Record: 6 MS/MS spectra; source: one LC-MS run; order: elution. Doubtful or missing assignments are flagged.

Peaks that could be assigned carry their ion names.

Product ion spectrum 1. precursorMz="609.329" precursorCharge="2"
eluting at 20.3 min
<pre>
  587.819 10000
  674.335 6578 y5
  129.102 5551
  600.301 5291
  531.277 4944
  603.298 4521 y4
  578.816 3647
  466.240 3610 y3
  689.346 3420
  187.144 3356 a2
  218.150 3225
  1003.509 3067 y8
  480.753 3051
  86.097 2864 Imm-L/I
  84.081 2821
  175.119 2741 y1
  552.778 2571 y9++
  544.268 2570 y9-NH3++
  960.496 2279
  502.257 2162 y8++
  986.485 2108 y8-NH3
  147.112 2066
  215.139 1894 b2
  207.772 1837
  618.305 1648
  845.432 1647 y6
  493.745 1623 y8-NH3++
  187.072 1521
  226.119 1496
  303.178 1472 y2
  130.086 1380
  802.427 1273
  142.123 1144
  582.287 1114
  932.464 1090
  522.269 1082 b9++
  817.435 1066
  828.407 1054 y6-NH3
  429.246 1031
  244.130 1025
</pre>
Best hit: LTGTK(+43.01)AHYQR
Confidence in the match: 90%
Modified residues: carbamylation on K5 | Stretches of unproven order: G3-T4

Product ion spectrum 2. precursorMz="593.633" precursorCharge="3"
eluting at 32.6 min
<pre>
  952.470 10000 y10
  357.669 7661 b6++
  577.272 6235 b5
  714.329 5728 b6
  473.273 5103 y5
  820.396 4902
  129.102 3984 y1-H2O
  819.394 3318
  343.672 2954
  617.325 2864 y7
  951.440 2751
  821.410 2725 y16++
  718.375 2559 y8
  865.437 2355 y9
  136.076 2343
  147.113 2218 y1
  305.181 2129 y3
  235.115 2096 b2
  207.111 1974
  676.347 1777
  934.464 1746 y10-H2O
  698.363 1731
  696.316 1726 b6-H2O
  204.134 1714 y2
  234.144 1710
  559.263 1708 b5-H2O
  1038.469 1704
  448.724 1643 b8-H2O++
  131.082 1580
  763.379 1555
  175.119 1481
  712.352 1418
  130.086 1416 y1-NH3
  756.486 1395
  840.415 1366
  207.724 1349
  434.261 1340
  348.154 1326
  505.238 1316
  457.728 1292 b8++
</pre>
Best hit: HPGID(+57.02)HISFTGSPATGK
Confidence in the match: 50%
Close rivals: (+57.02)-HPGIDHISFTGSPATGK, 15%
Same sequence; the site is what is uncertain.

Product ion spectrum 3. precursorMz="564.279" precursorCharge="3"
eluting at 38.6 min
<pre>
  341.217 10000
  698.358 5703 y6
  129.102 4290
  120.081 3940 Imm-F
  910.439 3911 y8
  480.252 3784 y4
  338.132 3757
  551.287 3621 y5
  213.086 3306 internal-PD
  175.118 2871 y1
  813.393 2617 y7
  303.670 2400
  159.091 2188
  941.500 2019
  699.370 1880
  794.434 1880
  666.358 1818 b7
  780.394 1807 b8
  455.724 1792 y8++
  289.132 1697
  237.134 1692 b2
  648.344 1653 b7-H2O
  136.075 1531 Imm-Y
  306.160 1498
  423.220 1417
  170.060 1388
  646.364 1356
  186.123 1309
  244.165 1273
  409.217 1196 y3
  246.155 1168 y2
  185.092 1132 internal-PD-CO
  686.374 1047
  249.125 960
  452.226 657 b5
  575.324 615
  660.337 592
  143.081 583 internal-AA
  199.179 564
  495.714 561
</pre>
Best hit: VHGTGLTNPDFAAYAR at M+1
Confidence in the match: 45%
Close rivals: VHGTGLTN(+0.98)PDFAAYAR, 40%
Deamidation and a 13C precursor both add about 1 Da.

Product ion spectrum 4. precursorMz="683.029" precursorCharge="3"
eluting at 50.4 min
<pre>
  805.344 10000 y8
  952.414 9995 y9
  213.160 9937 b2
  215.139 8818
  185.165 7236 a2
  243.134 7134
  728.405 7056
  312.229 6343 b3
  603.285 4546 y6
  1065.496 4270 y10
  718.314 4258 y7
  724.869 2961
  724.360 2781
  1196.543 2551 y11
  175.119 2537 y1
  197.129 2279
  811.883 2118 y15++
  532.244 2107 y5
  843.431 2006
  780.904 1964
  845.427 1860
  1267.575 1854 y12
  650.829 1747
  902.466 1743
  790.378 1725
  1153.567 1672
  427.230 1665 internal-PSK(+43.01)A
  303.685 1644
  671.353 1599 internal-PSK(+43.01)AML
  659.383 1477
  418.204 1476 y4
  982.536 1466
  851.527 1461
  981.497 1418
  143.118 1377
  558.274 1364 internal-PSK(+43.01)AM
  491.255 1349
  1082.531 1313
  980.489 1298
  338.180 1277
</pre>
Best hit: LVVIPSK(+43.01)AMLFSDANGGER
Confidence in the match: 90%
Modified residues: carbamylation on K7 | Stretches of unproven order: L1-V2, P5-K7, G16-E18

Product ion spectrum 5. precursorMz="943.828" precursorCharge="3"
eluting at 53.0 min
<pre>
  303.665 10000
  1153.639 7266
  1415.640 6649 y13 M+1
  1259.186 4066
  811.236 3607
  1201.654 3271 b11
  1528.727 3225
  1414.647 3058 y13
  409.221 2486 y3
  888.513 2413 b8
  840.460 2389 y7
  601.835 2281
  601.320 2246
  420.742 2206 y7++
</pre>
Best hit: ALYAEKLVQQGVISADDADGFVKAYR at M+2
Confidence in the match: 60%

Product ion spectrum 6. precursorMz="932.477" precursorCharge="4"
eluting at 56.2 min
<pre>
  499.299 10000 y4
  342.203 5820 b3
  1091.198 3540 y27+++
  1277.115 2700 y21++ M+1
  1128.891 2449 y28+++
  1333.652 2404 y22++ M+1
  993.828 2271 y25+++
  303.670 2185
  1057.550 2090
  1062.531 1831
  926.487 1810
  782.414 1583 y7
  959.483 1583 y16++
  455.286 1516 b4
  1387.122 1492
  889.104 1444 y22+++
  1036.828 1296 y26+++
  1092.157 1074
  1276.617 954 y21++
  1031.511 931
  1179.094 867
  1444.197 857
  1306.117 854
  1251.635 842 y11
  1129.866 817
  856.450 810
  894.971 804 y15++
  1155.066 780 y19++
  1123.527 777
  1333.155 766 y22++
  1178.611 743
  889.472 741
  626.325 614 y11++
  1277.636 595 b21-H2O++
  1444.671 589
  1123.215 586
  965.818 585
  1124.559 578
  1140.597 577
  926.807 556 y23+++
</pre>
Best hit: DLILYESNIINEYIDERFPHPQLMPADPVQR at M+1
Confidence in the match: 50%
Close rivals: DLILYESN(+0.98)IINEYIDERFPHPQLMPADPVQR, 35%; DLILYESNIIN(+0.98)EYIDERFPHPQLMPADPVQR, 5%
Deamidation and a 13C precursor both add about 1 Da.

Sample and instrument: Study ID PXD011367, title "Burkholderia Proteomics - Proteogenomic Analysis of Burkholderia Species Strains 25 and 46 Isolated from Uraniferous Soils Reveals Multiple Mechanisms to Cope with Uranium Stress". The sample comes from Burkholderia sp. H5.7(2011). Digestion of the proteins employed trypsin. The measurements were made on Q Exactive.